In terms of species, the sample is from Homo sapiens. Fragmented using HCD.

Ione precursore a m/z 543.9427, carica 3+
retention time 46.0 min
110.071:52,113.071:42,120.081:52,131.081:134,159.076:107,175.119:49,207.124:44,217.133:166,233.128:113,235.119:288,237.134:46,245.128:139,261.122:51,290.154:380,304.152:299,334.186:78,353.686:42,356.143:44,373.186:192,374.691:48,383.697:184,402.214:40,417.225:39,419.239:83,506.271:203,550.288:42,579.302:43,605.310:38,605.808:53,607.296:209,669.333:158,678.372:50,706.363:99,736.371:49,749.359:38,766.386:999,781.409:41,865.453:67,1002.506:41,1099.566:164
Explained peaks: 175.12 y1 +R, 419.24 y3 +PF, 506.27 y4 +S, 669.33 y5 +Y, 766.39 y6 +P, 383.70 y6^2+, 865.45 y7 +V, 1002.51 y8 +H, 1099.57 y9 +P, 550.29 y9^2+, 736.37 y12^2+ +PFQ, 159.08 b2 +AS, 402.21 y3-NH3, 245.13 y4-NH3^2+, 749.36 y6-NH3, 374.69 y6-H2O^2+, 605.31 y10-H2O^2+, 605.81 y10-NH3^2+, 131.08 a2, 207.12 internal PH-CO, 233.13 internal PY-CO, 235.12 internal PH, 237.13 internal HV, 261.12 internal PY, 334.19 internal PHV, 373.19 internal PFQ, 607.30 internal PFQPH, 706.36 internal PFQPHV, 110.07 immonium H, 120.08 immonium F
Leading candidate: ASPFQPHVPYSPFR - 99%
Mods: none
Chemical formula: C78H108N20O19
Intensity explained: 77%
Cleavages seen: 9 of 13
From protein: Protein LSM14 homolog B (LSM14B, Q9BX40)
Location: 105-118
Protein's organism: Homo sapiens
Measured neutral mass: 1628.806 Da
Order not fixed by the main ion series: A1-S2, P3-Q5, P12-F13